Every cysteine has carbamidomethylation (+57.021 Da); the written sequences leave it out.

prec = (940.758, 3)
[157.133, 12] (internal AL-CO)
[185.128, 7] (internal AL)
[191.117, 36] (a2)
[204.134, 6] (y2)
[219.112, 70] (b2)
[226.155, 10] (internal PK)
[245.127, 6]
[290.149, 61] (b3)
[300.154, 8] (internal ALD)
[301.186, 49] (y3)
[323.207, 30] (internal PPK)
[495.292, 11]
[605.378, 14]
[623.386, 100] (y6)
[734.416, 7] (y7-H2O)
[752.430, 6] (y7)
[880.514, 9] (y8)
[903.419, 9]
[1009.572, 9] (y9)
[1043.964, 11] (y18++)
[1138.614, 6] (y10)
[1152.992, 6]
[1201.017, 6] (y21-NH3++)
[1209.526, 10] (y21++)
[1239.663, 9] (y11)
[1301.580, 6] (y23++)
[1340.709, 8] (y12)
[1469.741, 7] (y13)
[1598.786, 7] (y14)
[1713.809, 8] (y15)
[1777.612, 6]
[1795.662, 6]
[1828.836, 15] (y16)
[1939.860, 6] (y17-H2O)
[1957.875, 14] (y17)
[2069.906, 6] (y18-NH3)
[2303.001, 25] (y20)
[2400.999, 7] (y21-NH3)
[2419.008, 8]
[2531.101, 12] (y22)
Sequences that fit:
1. FAALDSEEEDDEETTEEKEPPKPGK (confidence 99%)
Mods: none
Molecular formula: C119H182N28O51
Theoretical neutral mass: 2819.2509 Da
Intensity explained: 90%
Bond coverage: 19 of 24
Protein match: ATP-binding cassette sub-family F member 1 (Abcf1, A0A9J7J6T0)
Location: 195-219
Residues the ladder does not order: F1-A2, S6-E7, P20-K22, G24-K25

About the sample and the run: Species: Cricetulus griseus. The study asks why mutant Chinese hamster ovary cells (CHO-MG) take up less polyamine and resist the polyamine synthesis inhibitor MGBG. Label-free membrane proteomics compared four biological replicates each of wild-type CHO and CHO-MG cells, alongside genome sequencing and knockdown or complementation of ATP13A3. Sample conditions: strain: CHO cells; material: cells; extract: membrane fraction. The protein sample was treated with trypsin for digestion. Instrument used: Q Exactive HF. These are deconvoluted peaks, so an ion of higher charge, the precursor included, can appear at its 1+ m/z.